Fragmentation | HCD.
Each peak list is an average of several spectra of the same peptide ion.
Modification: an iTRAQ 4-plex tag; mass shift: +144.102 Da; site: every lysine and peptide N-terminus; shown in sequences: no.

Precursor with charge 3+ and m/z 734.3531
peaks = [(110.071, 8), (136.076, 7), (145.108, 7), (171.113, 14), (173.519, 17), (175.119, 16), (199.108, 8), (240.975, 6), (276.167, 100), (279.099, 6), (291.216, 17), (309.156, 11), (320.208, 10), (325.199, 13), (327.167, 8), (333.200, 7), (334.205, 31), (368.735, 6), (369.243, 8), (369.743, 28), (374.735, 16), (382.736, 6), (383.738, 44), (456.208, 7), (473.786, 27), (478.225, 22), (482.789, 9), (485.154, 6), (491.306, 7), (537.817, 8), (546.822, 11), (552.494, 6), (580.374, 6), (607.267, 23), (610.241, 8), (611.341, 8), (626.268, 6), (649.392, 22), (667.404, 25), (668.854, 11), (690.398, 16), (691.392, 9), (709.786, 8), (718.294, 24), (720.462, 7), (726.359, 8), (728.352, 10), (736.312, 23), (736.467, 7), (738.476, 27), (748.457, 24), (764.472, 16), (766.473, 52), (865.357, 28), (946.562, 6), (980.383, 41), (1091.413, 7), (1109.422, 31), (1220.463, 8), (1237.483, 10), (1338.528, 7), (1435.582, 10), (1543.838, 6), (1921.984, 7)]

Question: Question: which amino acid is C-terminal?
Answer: Arginine [R].

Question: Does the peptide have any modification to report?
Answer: None.

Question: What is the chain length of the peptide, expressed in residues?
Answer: The peptide is 16 residues long.

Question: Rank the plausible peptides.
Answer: KYSVPTQEDEEESDTR (99%)

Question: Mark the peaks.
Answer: 136.08 imm. Y; 145.11 whole tag; 171.11 int PT-CO; 175.12 y1; 199.11 int PT; 276.17 y2; 309.16 int PTQ-H2O; 325.20 b3-H2O^2; 327.17 int PTQ; 334.21 b3^2; 374.74 b4-H2O^2; 383.74 b4^2; 456.21 int PTQE; 473.79 b6-H2O^2; 478.23 y4; 482.79 b6^2; 537.82 b7-H2O^2; 546.82 b7^2; 580.37 b2; 607.27 y5; 610.24 y10-H2O^2; 611.34 b8^2; 649.39 b3-H2O; 667.40 b3; 668.85 b9^2; 709.79 y12-NH3^2; 718.29 y12^2; 728.35 precursor-H2O^3; 736.31 y6; 738.48 a4; 748.46 b4-H2O; 766.47 b4; 865.36 y7; 946.56 b6-H2O; 980.38 y8; 1091.41 y9-H2O; 1109.42 y9; 1220.46 y10-NH3; 1237.48 y10; 1338.53 y11; 1435.58 y12

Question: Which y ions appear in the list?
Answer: y1, y2, y4, y5, y6, y7, y8, y9, y10, y11 and y12.

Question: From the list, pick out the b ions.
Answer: b2, b3, b4, b6, b7, b8 and b9.